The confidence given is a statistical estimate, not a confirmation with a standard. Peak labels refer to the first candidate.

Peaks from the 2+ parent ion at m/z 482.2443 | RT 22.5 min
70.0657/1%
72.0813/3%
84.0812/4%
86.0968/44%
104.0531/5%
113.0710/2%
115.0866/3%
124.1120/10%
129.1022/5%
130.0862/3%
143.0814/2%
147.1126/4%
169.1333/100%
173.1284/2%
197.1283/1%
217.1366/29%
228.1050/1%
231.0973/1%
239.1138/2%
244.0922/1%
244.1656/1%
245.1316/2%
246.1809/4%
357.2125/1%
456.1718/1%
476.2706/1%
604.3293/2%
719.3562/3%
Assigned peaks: 147.1126 -> y1, 246.1809 -> y2, 476.2706 -> y4, 604.3293 -> y6, 719.3562 -> y7, 245.1316 -> b2, 129.1022 -> y1-H2O, 130.0862 -> y1-NH3, 357.2125 -> y3-H2O, 217.1366 -> a2, 231.0973 -> internal TE, 244.0922 -> internal DGA, 72.0813 -> imm(V), 84.0812 -> imm(K-NH3), 86.0968 -> imm(L/I), 104.0531 -> imm(M)
Assignment: LMDGATEVK
Estimated probability: 0.99
Precursor mass error: -0.2 ppm
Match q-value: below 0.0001
Protein match: Isocitrate dehydrogenase [NADP] (icd, A0A0B6AZU0)
Location: 402-410
Species: Priestia megaterium
Precursor neutral mass: 962.474 Da
Residues whose order the peaks leave open: L1-M2, G4-A5, T6-E7

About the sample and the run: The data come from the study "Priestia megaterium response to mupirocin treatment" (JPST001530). Material from Priestia megaterium NBRC 15308 = ATCC 14581 was analysed. Protease used: trypsin. Spectrometer: Q Exactive.